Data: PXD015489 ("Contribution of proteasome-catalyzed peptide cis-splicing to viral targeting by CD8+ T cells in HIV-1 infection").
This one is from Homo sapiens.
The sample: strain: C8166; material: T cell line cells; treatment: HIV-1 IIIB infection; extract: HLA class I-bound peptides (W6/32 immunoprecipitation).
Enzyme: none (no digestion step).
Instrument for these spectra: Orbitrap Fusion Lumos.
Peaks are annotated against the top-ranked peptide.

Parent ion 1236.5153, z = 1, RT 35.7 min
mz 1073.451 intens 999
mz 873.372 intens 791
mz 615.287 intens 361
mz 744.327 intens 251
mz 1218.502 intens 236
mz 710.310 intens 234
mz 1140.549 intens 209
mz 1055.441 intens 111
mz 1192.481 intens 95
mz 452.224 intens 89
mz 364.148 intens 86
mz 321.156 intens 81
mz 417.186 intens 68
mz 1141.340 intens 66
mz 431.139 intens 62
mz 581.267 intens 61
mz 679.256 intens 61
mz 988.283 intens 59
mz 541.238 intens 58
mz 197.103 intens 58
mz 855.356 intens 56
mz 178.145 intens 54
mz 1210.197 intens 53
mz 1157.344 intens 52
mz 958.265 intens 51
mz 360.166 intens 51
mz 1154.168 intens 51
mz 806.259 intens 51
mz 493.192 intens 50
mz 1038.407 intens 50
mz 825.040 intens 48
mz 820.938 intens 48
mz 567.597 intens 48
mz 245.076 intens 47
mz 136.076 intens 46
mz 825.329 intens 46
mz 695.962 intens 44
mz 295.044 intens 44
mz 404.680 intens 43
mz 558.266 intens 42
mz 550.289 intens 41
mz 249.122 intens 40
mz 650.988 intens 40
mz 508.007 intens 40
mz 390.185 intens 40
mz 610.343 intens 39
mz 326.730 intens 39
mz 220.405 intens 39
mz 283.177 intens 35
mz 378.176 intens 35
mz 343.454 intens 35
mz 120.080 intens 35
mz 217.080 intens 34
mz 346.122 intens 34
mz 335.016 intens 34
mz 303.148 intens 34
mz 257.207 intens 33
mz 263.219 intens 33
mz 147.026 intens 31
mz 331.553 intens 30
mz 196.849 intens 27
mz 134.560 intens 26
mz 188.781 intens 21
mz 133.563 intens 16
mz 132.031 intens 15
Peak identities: y(4) = 558.266; y(5) +G = 615.287; y(6) +E = 744.327; y(7) +E = 873.372; b(2) +FT = 249.122; b(3) +D = 364.148; b(4) +E = 493.192; b(6) +EG = 679.256; b(9) +YGR = 1055.441; y(7)-H2O = 855.356; b(9)-NH3 = 1038.407; p-H2O = 1218.502; int. TDE = 346.122; int. DEEG = 431.139; imm(F) = 120.080; imm(Y) = 136.076
ID: FTDEEGYGRY
Estimated probability: 99%
Alternatives: none close
Molecular formula: C55H73N13O20
Calculated mass: 1235.5095 Da
Precursor error: -1.2 ppm
Matched intensity: 40%
Protein: Splicing factor 3A subunit 3 (SF3A3, Q12874)
Observed mass: 1235.508 Da